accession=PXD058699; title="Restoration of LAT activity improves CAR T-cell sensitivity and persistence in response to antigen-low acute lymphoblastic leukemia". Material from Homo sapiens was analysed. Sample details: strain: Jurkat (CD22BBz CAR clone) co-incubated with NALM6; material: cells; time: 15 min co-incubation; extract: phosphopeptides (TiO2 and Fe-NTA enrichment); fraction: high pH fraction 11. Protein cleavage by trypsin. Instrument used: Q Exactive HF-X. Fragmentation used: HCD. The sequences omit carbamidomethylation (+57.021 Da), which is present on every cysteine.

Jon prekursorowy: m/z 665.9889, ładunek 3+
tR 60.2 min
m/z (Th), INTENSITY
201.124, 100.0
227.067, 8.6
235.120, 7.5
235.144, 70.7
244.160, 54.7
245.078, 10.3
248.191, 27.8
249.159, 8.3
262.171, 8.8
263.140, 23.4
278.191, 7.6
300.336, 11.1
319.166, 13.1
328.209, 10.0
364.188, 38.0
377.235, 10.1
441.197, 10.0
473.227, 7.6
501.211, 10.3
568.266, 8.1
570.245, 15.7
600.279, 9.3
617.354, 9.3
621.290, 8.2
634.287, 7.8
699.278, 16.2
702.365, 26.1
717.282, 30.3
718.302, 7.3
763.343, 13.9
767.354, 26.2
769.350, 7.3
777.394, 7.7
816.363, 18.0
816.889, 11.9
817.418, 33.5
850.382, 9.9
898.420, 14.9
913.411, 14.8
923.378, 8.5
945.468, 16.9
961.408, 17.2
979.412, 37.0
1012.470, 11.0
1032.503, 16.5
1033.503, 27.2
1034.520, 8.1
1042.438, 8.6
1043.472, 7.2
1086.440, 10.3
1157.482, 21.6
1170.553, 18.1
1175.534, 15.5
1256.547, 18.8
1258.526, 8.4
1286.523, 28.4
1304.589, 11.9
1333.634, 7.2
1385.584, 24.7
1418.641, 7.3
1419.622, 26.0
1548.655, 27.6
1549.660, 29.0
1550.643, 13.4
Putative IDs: {"SLYVAEYHSEPVEDEK(+4)P": "99%"}
Chemical formula: C89H126[2H]4N20O32
Precursor error: +1.9 ppm
Share of listed intensity explained: 33%
Source protein: Probable ATP-dependent RNA helicase DDX6 (DDX6, P26196)
Position in protein: 467-483
Species: Homo sapiens
Order not shown by the fragments: S1-L2, A5-E6, S9-E10, P11-D14, K16-P17
Matched peaks: {"y2": 248.191, "y3": 377.235, "y7": 817.418, "y9": 1033.503, "y10": 1170.553, "y11": 1333.634, "y13^2": 767.354, "y14^2": 816.889, "y15^2": 898.420, "b2": 201.124, "b3": 364.188, "y6-H2O": 702.365, "b8-H2O^2": 473.227, "internal-PVED": 441.197, "internal-AEYH": 501.211, "internal-PVEDE": 570.245}